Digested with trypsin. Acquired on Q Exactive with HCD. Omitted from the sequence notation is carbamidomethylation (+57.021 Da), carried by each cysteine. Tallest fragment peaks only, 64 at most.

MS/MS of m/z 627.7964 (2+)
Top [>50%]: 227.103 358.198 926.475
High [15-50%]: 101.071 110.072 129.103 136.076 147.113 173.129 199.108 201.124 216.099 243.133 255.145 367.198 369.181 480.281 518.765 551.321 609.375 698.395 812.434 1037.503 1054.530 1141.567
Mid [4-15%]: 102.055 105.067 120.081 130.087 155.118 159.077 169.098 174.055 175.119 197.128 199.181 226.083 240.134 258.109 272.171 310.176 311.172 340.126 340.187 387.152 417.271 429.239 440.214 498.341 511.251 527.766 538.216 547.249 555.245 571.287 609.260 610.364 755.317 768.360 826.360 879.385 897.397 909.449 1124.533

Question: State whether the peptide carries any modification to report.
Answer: No, nothing to report.

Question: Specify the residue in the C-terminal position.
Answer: Leucine or isoleucine, written L/I.

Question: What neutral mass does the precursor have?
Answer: 1253.578 Da. Working: subtract the proton mass 1.00728 from the m/z, then multiply by 2.

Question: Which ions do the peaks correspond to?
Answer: 358.20 is y3, 429.24 is y4, 258.11 is b2, 387.15 is b3, 555.25 is b5, 755.32 is b7, 826.36 is b8, 897.40 is b9, 243.13 is y2-18, 340.19 is y3-18, 538.22 is b5-17, 879.39 is b9-18, 101.07 is a1, 240.13 is int. PAA, 440.21 is int. PAAEA, 511.25 is int. PAAEAA, 102.06 is Imm-E

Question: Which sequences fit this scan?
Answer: QEEPAAEAAPEL
How sure: 0.99

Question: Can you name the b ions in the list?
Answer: b2, b3, b5, b7, b8 and b9.

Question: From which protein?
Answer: H/ACA ribonucleoprotein complex subunit 2 (NHP2, A0A8V0YDL2, Gallus gallus), residues 6 to 17.